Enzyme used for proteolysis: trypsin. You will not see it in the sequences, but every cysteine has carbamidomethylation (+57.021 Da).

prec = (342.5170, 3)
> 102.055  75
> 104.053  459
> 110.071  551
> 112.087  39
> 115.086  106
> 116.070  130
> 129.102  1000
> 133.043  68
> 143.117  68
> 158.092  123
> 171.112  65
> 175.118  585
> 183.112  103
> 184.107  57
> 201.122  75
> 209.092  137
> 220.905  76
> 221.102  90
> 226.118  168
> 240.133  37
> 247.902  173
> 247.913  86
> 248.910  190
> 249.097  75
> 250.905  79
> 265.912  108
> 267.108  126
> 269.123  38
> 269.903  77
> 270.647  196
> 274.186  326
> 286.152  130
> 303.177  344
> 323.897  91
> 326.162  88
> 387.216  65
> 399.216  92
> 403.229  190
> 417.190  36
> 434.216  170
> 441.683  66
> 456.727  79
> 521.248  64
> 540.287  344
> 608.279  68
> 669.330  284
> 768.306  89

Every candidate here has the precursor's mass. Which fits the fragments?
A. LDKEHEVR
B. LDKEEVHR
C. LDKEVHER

It's A: LDKEHEVR. b and y ions matched in the spectrum: 8 for A, 6 for B and 6 for C.

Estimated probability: 0.99
Explained peaks: 102.055: imm E; 110.071: imm H; 112.087: imm R-NH3; 158.092: y1-NH3; 175.118: y1; 201.122: a2; 270.647: y4++; 274.186: y2; 326.162: y5-H2O++; 399.216: y6++; 403.229: y3; 456.727: y7++; 540.287: y4; 669.330: y5